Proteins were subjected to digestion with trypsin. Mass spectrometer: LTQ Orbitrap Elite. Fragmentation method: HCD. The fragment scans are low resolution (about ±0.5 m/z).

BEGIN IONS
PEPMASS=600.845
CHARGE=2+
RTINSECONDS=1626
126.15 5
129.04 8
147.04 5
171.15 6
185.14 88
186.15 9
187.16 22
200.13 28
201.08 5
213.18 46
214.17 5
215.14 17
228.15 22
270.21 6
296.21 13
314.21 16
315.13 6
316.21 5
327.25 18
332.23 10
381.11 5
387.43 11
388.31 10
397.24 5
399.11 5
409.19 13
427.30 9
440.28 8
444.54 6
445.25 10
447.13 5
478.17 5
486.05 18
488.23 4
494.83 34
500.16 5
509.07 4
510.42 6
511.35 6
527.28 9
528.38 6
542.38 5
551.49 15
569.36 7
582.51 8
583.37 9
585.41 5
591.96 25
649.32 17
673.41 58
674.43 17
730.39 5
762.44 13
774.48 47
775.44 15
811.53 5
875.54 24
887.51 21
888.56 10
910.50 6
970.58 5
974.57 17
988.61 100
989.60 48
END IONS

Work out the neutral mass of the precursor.
Taking the proton mass 1.00728 off the m/z and then multiplying by 2 gives 1199.675 Da.

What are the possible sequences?
VITLTPEDGKK [confident, 99%]

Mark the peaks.
y(1) 147.04; a(2) 185.14; b(2) 213.18; b(3)-H2O 296.21; b(3) 314.21; y(3) 332.23; b(4) 427.30; y(9)++ 494.83; b(5)-H2O 510.42; y(10)-H2O++ 542.38; y(10)++ 551.49; parent-H2O++ 591.96; y(6) 673.41; y(6) isotope 674.43; y(7) 774.48; y(7) isotope 775.44; y(8) 887.51; y(8) isotope 888.56; y(9)-H2O 970.58; y(9) 988.61; y(9) isotope 989.60

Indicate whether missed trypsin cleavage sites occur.
No cut occurred after K10, so the count is 1.

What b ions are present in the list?
b2, b3 and b4.